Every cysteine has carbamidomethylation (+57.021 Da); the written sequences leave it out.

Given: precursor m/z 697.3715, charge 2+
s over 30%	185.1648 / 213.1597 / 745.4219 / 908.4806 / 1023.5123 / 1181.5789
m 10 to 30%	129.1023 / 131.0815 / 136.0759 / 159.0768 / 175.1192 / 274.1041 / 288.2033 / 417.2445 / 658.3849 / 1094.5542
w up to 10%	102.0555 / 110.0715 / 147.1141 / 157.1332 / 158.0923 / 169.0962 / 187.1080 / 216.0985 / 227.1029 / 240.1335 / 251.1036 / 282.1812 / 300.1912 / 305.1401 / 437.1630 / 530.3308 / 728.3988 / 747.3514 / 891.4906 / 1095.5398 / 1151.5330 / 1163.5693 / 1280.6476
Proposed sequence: LVSADYSQIELR (99%)
Modified residues: none
Theoretical neutral mass: 1392.7249 Da
Error: +2.5 ppm
Explained intensity: 91%
Cleavages seen: 11 of 11
Residues the ladder does not order: none
Fragment ions: Imm-E (102.0555), int(SA-CO) (131.0815), Imm-Y (136.0759), y(1)-NH3 (158.0923), int(SA) (159.0768), int(VS-H2O) (169.0962), y(1) (175.1192), a(2) (185.1648), int(VS) (187.1080), b(2) (213.1597), int(SQ) (216.0985), int(YS) (251.1036), int(SAD) (274.1041), b(3)-H2O (282.1812), y(2) (288.2033), b(3) (300.1912), y(3) (417.2445), int(SADY) (437.1630), y(4) (530.3308), y(5) (658.3849), y(6)-NH3 (728.3988), y(6) (745.4219), y(7) (908.4806), y(8) (1023.5123), y(9) (1094.5542), y(10)-H2O (1163.5693), y(10) (1181.5789), y(11) (1280.6476)

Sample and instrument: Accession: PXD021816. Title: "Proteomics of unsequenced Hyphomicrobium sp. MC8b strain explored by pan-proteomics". Species: Hyphomicrobium sp. MC8b. Experimental condition: strain: MC8b; material: cells; medium: mineral minimal medium; time: exponential phase; genome: PRJEB40967. Protein digestion was performed with trypsin. MS/MS acquired on Q Exactive HF.